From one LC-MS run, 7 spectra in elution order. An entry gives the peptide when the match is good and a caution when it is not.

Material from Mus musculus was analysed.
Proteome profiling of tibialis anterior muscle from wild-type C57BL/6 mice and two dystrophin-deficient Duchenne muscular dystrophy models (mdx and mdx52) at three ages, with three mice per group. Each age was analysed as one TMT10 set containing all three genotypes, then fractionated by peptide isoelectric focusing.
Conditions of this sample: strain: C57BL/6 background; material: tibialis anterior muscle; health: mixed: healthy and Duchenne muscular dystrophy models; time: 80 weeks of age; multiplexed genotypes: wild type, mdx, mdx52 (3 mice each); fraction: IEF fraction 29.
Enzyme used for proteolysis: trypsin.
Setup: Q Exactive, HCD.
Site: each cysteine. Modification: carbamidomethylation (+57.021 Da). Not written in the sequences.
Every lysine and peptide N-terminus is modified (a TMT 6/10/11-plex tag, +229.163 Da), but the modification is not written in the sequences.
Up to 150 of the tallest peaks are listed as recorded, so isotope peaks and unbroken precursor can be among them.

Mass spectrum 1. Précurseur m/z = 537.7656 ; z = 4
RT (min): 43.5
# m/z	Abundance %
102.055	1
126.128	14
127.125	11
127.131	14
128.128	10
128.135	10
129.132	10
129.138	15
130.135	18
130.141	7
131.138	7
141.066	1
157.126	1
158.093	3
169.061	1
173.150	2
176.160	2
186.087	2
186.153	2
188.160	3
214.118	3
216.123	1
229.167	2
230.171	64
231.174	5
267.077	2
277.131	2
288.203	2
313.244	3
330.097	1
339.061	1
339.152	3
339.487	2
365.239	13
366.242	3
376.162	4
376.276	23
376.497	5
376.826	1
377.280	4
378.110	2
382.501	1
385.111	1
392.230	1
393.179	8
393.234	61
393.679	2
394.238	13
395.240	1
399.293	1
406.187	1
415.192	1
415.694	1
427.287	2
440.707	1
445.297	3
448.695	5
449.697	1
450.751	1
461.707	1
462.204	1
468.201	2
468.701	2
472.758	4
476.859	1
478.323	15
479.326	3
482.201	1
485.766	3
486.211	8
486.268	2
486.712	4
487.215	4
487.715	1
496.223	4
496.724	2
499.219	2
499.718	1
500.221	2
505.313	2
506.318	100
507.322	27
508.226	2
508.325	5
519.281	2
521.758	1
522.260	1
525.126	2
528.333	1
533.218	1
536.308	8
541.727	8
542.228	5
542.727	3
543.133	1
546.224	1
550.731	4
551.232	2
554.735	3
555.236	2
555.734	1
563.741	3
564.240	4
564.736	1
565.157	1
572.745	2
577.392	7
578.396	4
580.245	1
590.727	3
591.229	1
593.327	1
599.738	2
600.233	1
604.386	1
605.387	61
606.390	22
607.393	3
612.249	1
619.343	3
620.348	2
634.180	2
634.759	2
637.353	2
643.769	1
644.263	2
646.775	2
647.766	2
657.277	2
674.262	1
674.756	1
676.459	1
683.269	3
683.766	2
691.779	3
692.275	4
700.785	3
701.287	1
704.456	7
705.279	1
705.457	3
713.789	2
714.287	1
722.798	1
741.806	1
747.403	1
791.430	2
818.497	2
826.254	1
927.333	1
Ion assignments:
- 376.28: y1 +K
- 637.35: y3 +TC
- 791.43: y5 +PG
- 508.23: y7++ +GE[Cation:Ca]
- 572.75: y8++ +E
- 722.80: y11++ +NAD
- 393.23: b1 +Y
- 506.32: b2 +L
- 605.39: b3 +V
- 704.46: b4 +V
- 818.50: b5 +N
- 519.28: y2-NH3
- 619.34: y3-H2O
- 499.22: y7-H2O++
- 563.74: y8-H2O++
- 713.79: y11-H2O++
- 365.24: a1
- 478.32: a2
- 577.39: a3
- 676.46: a4
- 158.09: int(NA-CO)
- 186.09: int(NA)
- 214.12: int(VN)
- 102.06: immonium E
- 230.17: tag ion
- 126.13: tag reporter
- 127.13: tag reporter
- 127.13: tag reporter
- 128.13: tag reporter
- 128.14: tag reporter
- 129.13: tag reporter
- 129.14: tag reporter
- 130.14: tag reporter
- 130.14: tag reporter
- 131.14: tag reporter
- 231.17: tag ion iso1
- 366.24: a1 iso1
- 377.28: y1 iso1
- 394.24: b1 iso1
- 395.24: b1 iso2
- 479.33: a2 iso1
- 499.72: y7-H2O++ iso1
- 507.32: b2 iso1
- 508.33: b2 iso2
- 564.24: y8-H2O++ iso1
- 578.40: a3 iso1
- 606.39: b3 iso1
- 607.39: b3 iso2
- 620.35: y3-H2O iso1
- 705.46: b4 iso1
- 714.29: y11-H2O++ iso1
Ranked matches:
1. YLVVNADEGEPGTCK with a calcium ion in place of two protons (+37.947 Da); the site is not settled - strong

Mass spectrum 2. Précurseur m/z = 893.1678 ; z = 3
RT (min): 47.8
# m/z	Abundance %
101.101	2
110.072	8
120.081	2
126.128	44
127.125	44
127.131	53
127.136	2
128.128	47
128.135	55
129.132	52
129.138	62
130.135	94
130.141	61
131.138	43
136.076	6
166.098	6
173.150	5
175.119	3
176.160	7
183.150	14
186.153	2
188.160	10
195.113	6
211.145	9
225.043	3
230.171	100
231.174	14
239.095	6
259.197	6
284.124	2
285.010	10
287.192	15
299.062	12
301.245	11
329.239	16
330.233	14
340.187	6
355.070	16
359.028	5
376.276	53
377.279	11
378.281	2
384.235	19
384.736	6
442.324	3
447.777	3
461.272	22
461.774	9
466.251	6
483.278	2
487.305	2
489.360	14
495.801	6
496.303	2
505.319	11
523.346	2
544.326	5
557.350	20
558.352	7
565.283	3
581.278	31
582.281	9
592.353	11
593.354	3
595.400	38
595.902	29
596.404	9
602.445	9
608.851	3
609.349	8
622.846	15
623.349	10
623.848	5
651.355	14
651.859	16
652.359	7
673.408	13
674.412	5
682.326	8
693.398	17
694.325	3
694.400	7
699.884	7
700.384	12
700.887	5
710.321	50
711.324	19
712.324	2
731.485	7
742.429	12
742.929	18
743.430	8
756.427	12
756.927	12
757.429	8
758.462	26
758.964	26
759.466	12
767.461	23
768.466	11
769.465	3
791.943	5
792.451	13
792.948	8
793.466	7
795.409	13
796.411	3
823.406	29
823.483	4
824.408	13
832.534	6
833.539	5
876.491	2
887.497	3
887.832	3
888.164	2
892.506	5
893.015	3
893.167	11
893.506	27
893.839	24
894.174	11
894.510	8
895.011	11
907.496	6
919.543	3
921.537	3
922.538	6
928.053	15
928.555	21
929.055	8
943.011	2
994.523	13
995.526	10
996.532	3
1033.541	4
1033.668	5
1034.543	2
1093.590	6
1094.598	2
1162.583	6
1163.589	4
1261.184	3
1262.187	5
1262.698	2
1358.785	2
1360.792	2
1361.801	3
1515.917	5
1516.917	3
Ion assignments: no ion series assigned
Ranked matches: no peptide assigned

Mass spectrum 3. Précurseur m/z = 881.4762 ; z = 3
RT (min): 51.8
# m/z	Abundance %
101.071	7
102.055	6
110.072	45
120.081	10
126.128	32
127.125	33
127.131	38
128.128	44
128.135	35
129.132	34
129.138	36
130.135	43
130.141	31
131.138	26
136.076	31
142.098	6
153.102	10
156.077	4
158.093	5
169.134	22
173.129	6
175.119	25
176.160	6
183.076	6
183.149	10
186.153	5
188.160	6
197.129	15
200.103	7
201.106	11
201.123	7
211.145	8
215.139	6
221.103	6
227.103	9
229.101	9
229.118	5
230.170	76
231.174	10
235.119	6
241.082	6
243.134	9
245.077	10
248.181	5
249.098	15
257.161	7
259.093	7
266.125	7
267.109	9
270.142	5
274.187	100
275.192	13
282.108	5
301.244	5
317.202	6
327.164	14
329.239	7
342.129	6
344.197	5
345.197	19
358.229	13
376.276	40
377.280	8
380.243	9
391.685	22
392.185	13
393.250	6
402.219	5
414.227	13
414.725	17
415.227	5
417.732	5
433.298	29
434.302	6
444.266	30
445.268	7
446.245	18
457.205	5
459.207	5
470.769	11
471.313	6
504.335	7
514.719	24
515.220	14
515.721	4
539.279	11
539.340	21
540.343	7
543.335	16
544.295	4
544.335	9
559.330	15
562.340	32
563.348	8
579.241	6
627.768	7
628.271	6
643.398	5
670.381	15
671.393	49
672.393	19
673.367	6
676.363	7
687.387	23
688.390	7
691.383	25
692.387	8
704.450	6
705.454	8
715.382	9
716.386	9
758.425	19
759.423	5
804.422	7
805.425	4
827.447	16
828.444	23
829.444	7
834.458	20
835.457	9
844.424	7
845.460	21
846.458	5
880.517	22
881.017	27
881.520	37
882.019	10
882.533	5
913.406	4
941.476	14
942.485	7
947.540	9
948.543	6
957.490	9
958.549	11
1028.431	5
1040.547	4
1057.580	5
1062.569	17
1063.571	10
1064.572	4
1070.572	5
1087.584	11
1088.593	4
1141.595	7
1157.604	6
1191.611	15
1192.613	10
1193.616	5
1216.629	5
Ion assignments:
- 175.12: y1 +R
- 274.19: y2 +V
- 676.36: y6
- 804.42: y7 +Q
- 941.48: y8 +H
- 1040.55: y9 +V
- 1141.60: y10 +T
- 329.24: b1 +V
- 444.27: b2 +D
- 543.34: b3 +V
- 671.39: b4 +Q
- 834.46: b5 +Y
- 947.54: b6 +L
- 1062.57: b7 +D
- 1191.61: b8 +E
- 158.09: y1-NH3
- 257.16: y2-NH3
- 301.24: a1
- 643.40: a4
- 342.13: int(DEP)
- 392.19: int(YLD)
- 101.07: immonium Q
- 102.06: immonium E
- 110.07: immonium H
- 136.08: immonium Y
- 230.17: tag ion
- 126.13: tag reporter
- 127.13: tag reporter
- 127.13: tag reporter
- 128.13: tag reporter
- 128.14: tag reporter
- 129.13: tag reporter
- 129.14: tag reporter
- 130.14: tag reporter
- 130.14: tag reporter
- 131.14: tag reporter
- 231.17: tag ion iso1
- 275.19: y2 iso1
- 445.27: b2 iso1
- 544.34: b3 iso1
- 672.39: b4 iso1
- 805.43: y7 iso1
- 835.46: b5 iso1
- 942.49: y8 iso1
- 948.54: b6 iso1
- 1063.57: b7 iso1
- 1064.57: b7 iso2
- 1192.61: b8 iso1
- 1193.62: b8 iso2
Ranked matches:
1. VDVQYLDEPVLTVHQTVSDVR picked at isotope +1 - very strong

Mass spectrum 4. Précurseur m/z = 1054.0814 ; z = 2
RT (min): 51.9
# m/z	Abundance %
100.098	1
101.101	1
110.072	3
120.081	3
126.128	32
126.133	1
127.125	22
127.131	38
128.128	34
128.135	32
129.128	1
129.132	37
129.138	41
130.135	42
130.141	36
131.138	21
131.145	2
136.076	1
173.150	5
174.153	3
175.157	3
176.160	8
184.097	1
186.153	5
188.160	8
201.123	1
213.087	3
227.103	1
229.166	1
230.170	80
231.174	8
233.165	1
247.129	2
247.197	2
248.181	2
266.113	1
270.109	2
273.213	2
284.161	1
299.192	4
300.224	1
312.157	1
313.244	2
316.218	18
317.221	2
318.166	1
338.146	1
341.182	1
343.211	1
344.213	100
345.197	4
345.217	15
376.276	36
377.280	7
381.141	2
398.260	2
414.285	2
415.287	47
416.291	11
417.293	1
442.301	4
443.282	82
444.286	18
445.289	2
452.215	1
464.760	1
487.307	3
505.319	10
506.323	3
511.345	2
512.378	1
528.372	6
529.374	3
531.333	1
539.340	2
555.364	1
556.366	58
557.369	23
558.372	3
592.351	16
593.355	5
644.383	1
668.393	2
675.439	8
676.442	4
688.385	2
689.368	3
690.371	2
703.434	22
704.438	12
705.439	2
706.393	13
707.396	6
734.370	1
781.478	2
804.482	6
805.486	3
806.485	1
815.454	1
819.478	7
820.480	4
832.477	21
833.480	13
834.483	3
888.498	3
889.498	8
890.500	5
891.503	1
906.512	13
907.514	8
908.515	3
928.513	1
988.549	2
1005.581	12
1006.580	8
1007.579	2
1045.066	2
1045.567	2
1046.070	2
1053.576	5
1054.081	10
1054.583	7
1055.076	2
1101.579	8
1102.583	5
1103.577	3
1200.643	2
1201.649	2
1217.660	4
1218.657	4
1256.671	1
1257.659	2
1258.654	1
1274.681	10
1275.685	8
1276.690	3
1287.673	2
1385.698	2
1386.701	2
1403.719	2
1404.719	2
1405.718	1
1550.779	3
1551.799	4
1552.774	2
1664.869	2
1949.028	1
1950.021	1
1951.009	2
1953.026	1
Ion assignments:
- 376.28: y1 +K
- 505.32: y2 +E
- 592.35: y3 +S
- 706.39: y4 +N
- 819.48: y5 +L
- 906.51: y6 +S
- 1005.58: y7 +V
- 1217.66: y9 +PD
- 1274.68: y10 +G
- 1403.72: y11 +E
- 1550.78: y12 +F
- 344.21: b1 +N
- 443.28: b2 +V
- 556.37: b3 +L
- 703.43: b4 +F
- 832.48: b5 +E
- 889.50: b6 +G
- 1101.58: b8 +PD
- 1200.64: b9 +V
- 1287.67: b10 +S
- 487.31: y2-H2O
- 688.39: y4-H2O
- 689.37: y4-NH3
- 888.50: y6-H2O
- 988.55: y7-NH3
- 1256.67: y10-H2O
- 1257.66: y10-NH3
- 1386.70: y11-NH3
- 539.34: b3-NH3
- 815.45: b5-NH3
- 316.22: a1
- 415.29: a2
- 528.37: a3
- 675.44: a4
- 804.48: a5
- 1045.07: precursor-NH3++
- 1053.58: precursor++
- 201.12: int(SL)
- 213.09: int(PD)
- 270.11: int(GPD)
- 312.16: int(PDV)
- 120.08: immonium F
- 230.17: tag ion
- 126.13: tag reporter
- 126.13: tag reporter
- 127.13: tag reporter
- 127.13: tag reporter
- 128.13: tag reporter
- 128.14: tag reporter
- 129.13: tag reporter
- 129.13: tag reporter
- 129.14: tag reporter
- 130.14: tag reporter
- 130.14: tag reporter
- 131.14: tag reporter
- 131.15: tag reporter
- 231.17: tag ion iso1
- 317.22: a1 iso1
- 345.22: b1 iso1
- 377.28: y1 iso1
- 416.29: a2 iso1
- 417.29: a2 iso2
- 444.29: b2 iso1
- 445.29: b2 iso2
- 506.32: y2 iso1
- 529.37: a3 iso1
- 557.37: b3 iso1
- 558.37: b3 iso2
- 593.36: y3 iso1
- 676.44: a4 iso1
- 690.37: y4-NH3 iso1
- 704.44: b4 iso1
- 705.44: b4 iso2
- 707.40: y4 iso1
- 805.49: a5 iso1
- 806.49: a5 iso2
- 820.48: y5 iso1
- 833.48: b5 iso1
- 834.48: b5 iso2
- 890.50: b6 iso1
- 891.50: b6 iso2
- 907.51: y6 iso1
- 908.52: y6 iso2
- 1006.58: y7 iso1
- 1007.58: y7 iso2
- 1045.57: precursor-NH3++ iso1
- 1046.07: precursor-NH3++ iso2
- 1054.08: precursor++ iso1
- 1054.58: precursor++ iso2
- 1055.08: precursor++ iso3
- 1102.58: b8 iso1
- 1103.58: b8 iso2
- 1201.65: b9 iso1
- 1218.66: y9 iso1
- 1258.65: y10-NH3 iso1
- 1275.69: y10 iso1
- 1276.69: y10 iso2
- 1404.72: y11 iso1
- 1405.72: y11 iso2
Ranked matches:
1. NVLFEGPDVSLNSEK picked at isotope +1 - very strong

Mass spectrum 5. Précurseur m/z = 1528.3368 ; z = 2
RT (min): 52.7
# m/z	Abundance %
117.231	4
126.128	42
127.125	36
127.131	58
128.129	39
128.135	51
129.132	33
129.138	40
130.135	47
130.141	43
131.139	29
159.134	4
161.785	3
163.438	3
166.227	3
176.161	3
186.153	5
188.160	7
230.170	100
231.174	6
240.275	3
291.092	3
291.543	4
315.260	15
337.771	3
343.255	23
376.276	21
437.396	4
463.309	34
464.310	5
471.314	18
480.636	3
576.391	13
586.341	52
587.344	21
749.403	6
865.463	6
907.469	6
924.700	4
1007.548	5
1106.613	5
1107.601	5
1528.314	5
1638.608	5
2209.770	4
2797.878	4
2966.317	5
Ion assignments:
- 376.28: y1 +K
- 463.31: y2 +S
- 576.39: y3 +I
- 865.46: y5 +CE
- 1106.61: y7 +LQ
- 343.26: b1 +L
- 471.31: b2 +Q
- 586.34: b3 +D
- 749.40: b4 +Y
- 907.47: b6 +TG
- 315.26: a1
- 230.17: tag ion
- 126.13: tag reporter
- 127.13: tag reporter
- 127.13: tag reporter
- 128.13: tag reporter
- 128.14: tag reporter
- 129.13: tag reporter
- 129.14: tag reporter
- 130.14: tag reporter
- 130.14: tag reporter
- 131.14: tag reporter
- 231.17: tag ion iso1
- 464.31: y2 iso1
- 587.34: b3 iso1
Ranked matches:
1. LQDYTGVEKDEVILQCEISK picked at isotope +1 - very strong

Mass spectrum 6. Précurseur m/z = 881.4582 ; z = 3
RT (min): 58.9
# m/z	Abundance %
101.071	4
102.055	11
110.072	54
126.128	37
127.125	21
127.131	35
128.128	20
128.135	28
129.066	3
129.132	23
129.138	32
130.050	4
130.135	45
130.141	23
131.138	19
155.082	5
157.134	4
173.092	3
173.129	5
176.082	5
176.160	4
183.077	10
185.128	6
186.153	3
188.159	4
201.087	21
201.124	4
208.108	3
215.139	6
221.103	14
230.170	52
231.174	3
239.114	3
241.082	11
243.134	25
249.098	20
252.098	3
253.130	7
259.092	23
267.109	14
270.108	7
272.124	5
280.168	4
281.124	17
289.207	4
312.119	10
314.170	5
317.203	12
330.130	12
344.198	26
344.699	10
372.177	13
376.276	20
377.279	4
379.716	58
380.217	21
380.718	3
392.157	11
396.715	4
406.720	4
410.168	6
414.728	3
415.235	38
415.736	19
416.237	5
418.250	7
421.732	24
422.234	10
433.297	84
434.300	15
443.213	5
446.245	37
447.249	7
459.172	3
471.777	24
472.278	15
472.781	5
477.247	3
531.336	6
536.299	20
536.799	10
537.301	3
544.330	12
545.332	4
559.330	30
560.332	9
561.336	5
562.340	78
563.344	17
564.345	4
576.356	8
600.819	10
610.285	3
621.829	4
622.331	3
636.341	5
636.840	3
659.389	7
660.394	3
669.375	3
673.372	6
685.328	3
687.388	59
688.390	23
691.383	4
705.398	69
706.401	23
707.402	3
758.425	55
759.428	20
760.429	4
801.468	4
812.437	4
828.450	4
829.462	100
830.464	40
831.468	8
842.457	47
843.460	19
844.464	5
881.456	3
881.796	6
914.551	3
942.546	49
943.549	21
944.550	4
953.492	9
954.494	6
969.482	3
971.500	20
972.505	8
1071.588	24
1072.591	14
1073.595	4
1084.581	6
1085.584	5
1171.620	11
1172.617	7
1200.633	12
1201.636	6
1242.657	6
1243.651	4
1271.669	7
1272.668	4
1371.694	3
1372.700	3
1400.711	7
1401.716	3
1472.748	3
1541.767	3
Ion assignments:
- 376.28: y1 +K
- 433.30: y2 +G
- 562.34: y3 +E
- 705.40: y4 +E[Methyl]
- 842.46: y5 +H
- 421.73: y5++
- 971.50: y6 +E
- 1084.58: y7 +L
- 1171.62: y8 +S
- 1242.66: y9 +A
- 621.83: y9++
- 1371.69: y10 +E
- 317.20: b1 +S
- 446.25: b2 +E
- 559.33: b3 +L
- 687.39: b4 +Q
- 758.43: b5 +A
- 829.46: b6 +A
- 942.55: b7 +L
- 1071.59: b8 +E
- 1200.63: b9 +E
- 1271.67: b10 +A
- 1400.71: b11 +E
- 969.48: b16++
- 544.33: y3-H2O
- 344.20: y4-H2O++
- 953.49: y6-H2O
- 477.25: y6-H2O++
- 669.38: b4-H2O
- 812.44: b6-NH3
- 1541.77: b13-NH3
- 289.21: a1
- 418.25: a2
- 531.34: a3
- 659.39: a4
- 801.47: a6
- 914.55: a7
- 881.46: precursor+++
- 157.13: int(AL-CO)
- 173.09: int(EA-CO)
- 173.13: int(SL-CO)
- 183.08: int(EA-H2O)
- 185.13: int(AL)
- 201.09: int(EA)
- 201.12: int(SL)
- 215.14: int(EL-CO)
- 239.11: int(EH-CO)
- 241.08: int(EE-H2O)
- 243.13: int(EL)
- 249.10: int(EH-H2O)
- 253.13: int(HE[Methyl]-CO)
- 259.09: int(EE)
- 267.11: int(EH)
- 272.12: int(AEA)
- 281.12: int(HE[Methyl])
- 312.12: int(EEA-H2O)
- 314.17: int(ALE)
- 330.13: int(EEA)
- 372.18: int(LEE)
- 392.16: int(EHE[Methyl]-H2O)
- 410.17: int(EHE[Methyl])
- 443.21: int(ALEE)
- 459.17: int(EEAE)
- 101.07: immonium Q
- 102.06: immonium E
- 110.07: immonium H
- 230.17: tag ion
- 126.13: tag reporter
- 127.13: tag reporter
- 127.13: tag reporter
- 128.13: tag reporter
- 128.14: tag reporter
- 129.13: tag reporter
- 129.14: tag reporter
- 130.14: tag reporter
- 130.14: tag reporter
- 131.14: tag reporter
- 231.17: tag ion iso1
- 344.70: y4-H2O++ iso1
- 377.28: y1 iso1
- 422.23: y5++ iso1
- 434.30: y2 iso1
- 447.25: b2 iso1
- 545.33: y3-H2O iso1
- 560.33: b3 iso1
- 561.34: b3 iso2
- 563.34: y3 iso1
- 564.35: y3 iso2
- 622.33: y9++ iso1
- 660.39: a4 iso1
- 688.39: b4 iso1
- 706.40: y4 iso1
- 707.40: y4 iso2
- 759.43: b5 iso1
- 760.43: b5 iso2
- 830.46: b6 iso1
- 831.47: b6 iso2
- 843.46: y5 iso1
- 844.46: y5 iso2
- 881.80: precursor+++ iso1
- 943.55: b7 iso1
- 944.55: b7 iso2
- 954.49: y6-H2O iso1
- 972.51: y6 iso1
- 1072.59: b8 iso1
- 1073.60: b8 iso2
- 1085.58: y7 iso1
- 1172.62: y8 iso1
- 1201.64: b9 iso1
- 1243.65: y9 iso1
- 1272.67: b10 iso1
- 1372.70: y10 iso1
- 1401.72: b11 iso1
Ranked matches:
1. SELQAALEEAEASLEHE[Methyl]EGK - strong

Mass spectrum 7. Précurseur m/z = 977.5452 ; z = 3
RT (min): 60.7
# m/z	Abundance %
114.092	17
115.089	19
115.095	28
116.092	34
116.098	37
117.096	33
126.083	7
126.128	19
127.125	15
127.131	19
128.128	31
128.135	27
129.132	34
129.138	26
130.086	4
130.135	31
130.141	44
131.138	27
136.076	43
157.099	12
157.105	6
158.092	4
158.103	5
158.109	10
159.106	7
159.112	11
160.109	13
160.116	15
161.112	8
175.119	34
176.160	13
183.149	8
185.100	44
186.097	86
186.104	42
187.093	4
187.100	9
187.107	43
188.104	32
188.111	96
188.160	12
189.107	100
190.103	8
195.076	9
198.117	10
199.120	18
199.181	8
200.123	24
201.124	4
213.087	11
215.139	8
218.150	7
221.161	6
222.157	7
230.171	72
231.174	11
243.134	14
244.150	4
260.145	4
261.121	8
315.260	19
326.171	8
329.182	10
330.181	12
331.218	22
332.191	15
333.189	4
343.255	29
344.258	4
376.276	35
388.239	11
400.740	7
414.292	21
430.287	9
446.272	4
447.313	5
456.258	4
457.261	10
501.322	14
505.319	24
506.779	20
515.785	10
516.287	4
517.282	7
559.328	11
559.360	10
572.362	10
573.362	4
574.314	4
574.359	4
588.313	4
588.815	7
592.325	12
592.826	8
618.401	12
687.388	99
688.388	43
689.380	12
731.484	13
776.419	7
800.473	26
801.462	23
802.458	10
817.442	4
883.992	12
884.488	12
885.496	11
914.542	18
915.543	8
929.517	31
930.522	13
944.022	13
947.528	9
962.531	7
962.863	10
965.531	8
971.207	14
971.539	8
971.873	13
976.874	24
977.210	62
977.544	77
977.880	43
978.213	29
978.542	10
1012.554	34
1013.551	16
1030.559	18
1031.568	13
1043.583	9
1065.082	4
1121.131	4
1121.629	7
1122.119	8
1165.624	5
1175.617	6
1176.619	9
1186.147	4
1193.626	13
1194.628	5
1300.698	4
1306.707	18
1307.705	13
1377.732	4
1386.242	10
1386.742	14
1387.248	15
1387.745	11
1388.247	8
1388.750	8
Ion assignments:
- 175.12: y1 +R
- 446.27: y4 +SAI
- 559.36: y5 +L
- 817.44: y7 +EE
- 331.22: b1 +T
- 430.29: b2 +V
- 559.33: b3 +E
- 801.46: b5 +EL
- 914.54: b6 +L
- 1043.58: b7 +E
- 158.09: y1-NH3
- 883.99: y16-H2O++
- 1176.62: b19-H2O++
- 971.21: precursor-NH3+++
- 976.87: precursor+++
- 230.17: tag ion
- 126.13: tag reporter
- 127.13: tag reporter
- 127.13: tag reporter
- 128.13: tag reporter
- 128.14: tag reporter
- 129.13: tag reporter
- 129.14: tag reporter
- 130.14: tag reporter
- 130.14: tag reporter
- 131.14: tag reporter
- 231.17: tag ion iso1
- 884.49: y16-H2O++ iso1
- 915.54: b6 iso1
- 971.54: precursor-NH3+++ iso1
- 971.87: precursor-NH3+++ iso2
- 977.21: precursor+++ iso1
- 977.54: precursor+++ iso2
- 977.88: precursor+++ iso3
Ranked matches:
1. TVEELLETGLIQVATREEELSAIR picked at isotope +2 - strong